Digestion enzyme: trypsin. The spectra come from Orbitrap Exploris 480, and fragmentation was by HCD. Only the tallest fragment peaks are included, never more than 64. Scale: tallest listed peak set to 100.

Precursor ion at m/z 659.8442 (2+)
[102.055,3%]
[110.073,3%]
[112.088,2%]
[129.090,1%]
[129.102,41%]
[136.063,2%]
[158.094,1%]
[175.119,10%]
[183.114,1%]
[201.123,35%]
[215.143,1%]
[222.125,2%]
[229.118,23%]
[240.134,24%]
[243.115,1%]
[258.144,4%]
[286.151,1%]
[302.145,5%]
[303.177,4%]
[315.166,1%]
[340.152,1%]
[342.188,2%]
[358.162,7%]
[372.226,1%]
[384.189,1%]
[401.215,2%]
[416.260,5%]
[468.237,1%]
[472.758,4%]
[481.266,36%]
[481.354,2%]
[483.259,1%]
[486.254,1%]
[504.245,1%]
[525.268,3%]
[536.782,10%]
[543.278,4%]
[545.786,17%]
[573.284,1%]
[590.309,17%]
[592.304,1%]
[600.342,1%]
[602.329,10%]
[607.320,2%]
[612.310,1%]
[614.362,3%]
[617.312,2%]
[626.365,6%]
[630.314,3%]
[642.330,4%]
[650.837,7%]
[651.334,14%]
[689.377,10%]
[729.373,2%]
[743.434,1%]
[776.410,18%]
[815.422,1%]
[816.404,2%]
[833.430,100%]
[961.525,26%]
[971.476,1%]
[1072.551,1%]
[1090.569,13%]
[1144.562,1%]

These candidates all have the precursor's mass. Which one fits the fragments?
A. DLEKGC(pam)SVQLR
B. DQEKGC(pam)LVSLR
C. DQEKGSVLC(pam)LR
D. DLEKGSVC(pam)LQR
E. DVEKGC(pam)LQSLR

D fits best. A count of matched b and y ions gives 14 for A, 3 for B, 3 for C, 19 for D and 4 for E.

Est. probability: 0.90
Peak identities:
m/z 175.119: y1
m/z 303.177: y2
m/z 416.260: y3
m/z 590.309: y4
m/z 689.377: y5
m/z 776.410: y6
m/z 833.430: y7
m/z 961.525: y8
m/z 481.266: y8^2
m/z 1090.569: y9
m/z 545.786: y9^2
m/z 602.329: y10^2
m/z 229.118: b2
m/z 358.162: b3
m/z 486.254: b4
m/z 543.278: b5
m/z 630.314: b6
m/z 729.373: b7
m/z 1144.562: b10
m/z 158.094: y1-17
m/z 286.151: y2-17
m/z 573.284: y4-17
m/z 815.422: y7-18
m/z 816.404: y7-17
m/z 472.758: y8-17^2
m/z 1072.551: y9-18
m/z 536.782: y9-18^2
m/z 340.152: b3-18
m/z 525.268: b5-18
m/z 201.123: a2
m/z 650.837: precursor-18^2
m/z 651.334: precursor-17^2
m/z 240.134: int(EK-18)
m/z 258.144: int(EK)
m/z 315.166: int(EKG)
m/z 372.226: int(KGSV)
m/z 102.055: imm(E)
m/z 112.088: imm(R-17)